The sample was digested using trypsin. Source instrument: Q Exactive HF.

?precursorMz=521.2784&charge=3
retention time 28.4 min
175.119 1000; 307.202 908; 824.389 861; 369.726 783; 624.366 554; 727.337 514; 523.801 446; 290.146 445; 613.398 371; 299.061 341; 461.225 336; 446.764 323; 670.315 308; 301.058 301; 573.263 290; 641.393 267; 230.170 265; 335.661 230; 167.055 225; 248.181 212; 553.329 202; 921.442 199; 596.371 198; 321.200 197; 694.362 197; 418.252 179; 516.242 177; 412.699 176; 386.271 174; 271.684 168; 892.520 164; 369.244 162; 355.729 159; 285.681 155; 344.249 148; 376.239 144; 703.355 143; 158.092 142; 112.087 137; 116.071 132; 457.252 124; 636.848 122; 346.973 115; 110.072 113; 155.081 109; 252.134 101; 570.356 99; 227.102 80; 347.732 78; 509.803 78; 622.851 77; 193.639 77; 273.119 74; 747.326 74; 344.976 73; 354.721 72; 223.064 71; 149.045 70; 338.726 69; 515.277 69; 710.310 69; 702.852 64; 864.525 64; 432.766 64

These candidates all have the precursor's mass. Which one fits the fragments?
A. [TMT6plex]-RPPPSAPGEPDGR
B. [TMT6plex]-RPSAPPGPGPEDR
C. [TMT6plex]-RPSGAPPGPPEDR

Option: B; peptide: [TMT6plex]-RPSAPPGPGPEDR. b and y ions matched to peaks: 7 for A, 24 for B and 14 for C.

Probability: 99%
Interpreted peaks: y1 (175.12), y2 (290.15), y4 (516.24), y5 (573.26), y6 (670.32), y6^2+ (335.66), y7 (727.34), y8 (824.39), y8^2+ (412.70), y9 (921.44), y9^2+ (461.23), b1 (386.27), b1^2+ (193.64), b3 (570.36), b3^2+ (285.68), b4 (641.39), b4^2+ (321.20), b5^2+ (369.73), b6^2+ (418.25), b7 (892.52), b7^2+ (446.76), b9^2+ (523.80), b11^2+ (636.85), b12^2+ (694.36), y1-NH3 (158.09), y2-NH3 (273.12), y7-NH3 (710.31), b3-NH3 (553.33), b4-NH3 (624.37), a4 (613.40), a7 (864.53), prec-H2O^3+ (515.28), PG internal (155.08), PE internal (227.10), PPG internal (252.13), imm(R-NH3) (112.09), whole tag (230.17)